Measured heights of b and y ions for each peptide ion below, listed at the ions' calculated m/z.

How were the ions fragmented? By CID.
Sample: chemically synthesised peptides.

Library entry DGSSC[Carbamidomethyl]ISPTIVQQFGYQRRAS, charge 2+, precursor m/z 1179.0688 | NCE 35
> 825.939, 2 y14 2+
> 869.455, 2 y15 2+
> 925.997, 1 y16 2+
> 1006.013, 1 y17 2+
> 1091.029, 4 b19 2+
> 1093.045, 1 y19 2+
> 1112.560, 13 y9
> 1117.519, 1 b11
> 1121.555, 100 y20 2+
> 1126.547, 2 b20 2+

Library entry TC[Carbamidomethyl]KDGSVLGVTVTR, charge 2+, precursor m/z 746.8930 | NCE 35
> 262.086, 10 b2
> 276.167, 5 y2
> 375.235, 7 y3
> 390.181, 7 b3
> 422.766, 3 y8 2+
> 459.721, 2 b9 2+
> 476.283, 38 y4
> 494.793, 2 y10 2+
> 505.208, 27 b4
> 562.229, 7 b5
> 575.351, 8 y5
> 616.354, 100 y12 2+
> 632.373, 65 y6
> 649.261, 10 b6
> 696.369, 15 y13 2+
> 844.525, 30 y8
> 861.413, 30 b8
> 918.435, 3 b9
> 931.557, 18 y9
> 988.579, 60 y10
> 1017.503, 28 b10
> 1103.605, 77 y11
> 1118.551, 7 b11
> 1217.620, 7 b12
> 1231.700, 25 y12
> 1318.667, 5 b13

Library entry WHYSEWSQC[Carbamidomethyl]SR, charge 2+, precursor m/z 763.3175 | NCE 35
> 262.151, 1 y2
> 324.146, 45 b2
> 422.182, 5 y3
> 487.209, 26 b3
> 550.240, 6 y4
> 574.241, 2 b4
> 637.272, 19 y5
> 670.278, 30 y10 2+
> 703.283, 12 b5
> 823.352, 25 y6
> 889.363, 10 b6
> 952.394, 10 y7
> 976.395, 3 b7
> 1039.426, 46 y8
> 1104.453, 3 b8
> 1202.490, 100 y9
> 1264.484, 2 b9
> 1351.516, 1 b10

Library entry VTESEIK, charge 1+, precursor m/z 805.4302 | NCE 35
> 260.197, 14 y2
> 330.166, 13 b3
> 389.239, 7 y3
> 417.198, 15 b4
> 476.271, 100 y4
> 546.241, 50 b5
> 605.314, 70 y5
> 659.325, 47 b6
> 706.362, 26 y6

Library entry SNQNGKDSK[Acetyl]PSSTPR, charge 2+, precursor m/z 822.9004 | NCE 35
> 272.172, 6 y2
> 330.141, 1 b3
> 373.219, 5 y3
> 444.184, 2 b4
> 460.251, 6 y4
> 501.205, 4 b5
> 547.283, 3 y5
> 572.801, 1 y10 2+
> 601.312, 3 y11 2+
> 629.300, 2 b6
> 644.336, 100 y6
> 658.334, 9 y12 2+
> 722.363, 5 y13 2+
> 744.327, 17 b7
> 779.384, 3 y14 2+
> 814.442, 75 y7
> 901.474, 43 y8
> 1001.465, 35 b9
> 1016.501, 50 y9
> 1144.596, 7 y10
> 1201.617, 15 y11
> 1272.582, 1 b12
> 1315.660, 5 y12
> 1373.629, 3 b13

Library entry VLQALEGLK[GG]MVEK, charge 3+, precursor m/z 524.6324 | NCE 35
> 213.160, 10 b2
> 276.155, 1 y2
> 341.218, 3 b3
> 375.224, 4 y3
> 412.255, 1 b4
> 431.247, 1 y6 2+
> 459.758, 6 y7 2+
> 506.264, 7 y4
> 580.821, 4 y9 2+
> 616.339, 24 y10 2+
> 654.382, 1 b6
> 680.369, 100 y11 2+
> 711.404, 1 b7
> 713.392, 1 b12 2+
> 736.911, 11 y12 2+
> 748.402, 3 y5
> 918.508, 2 y7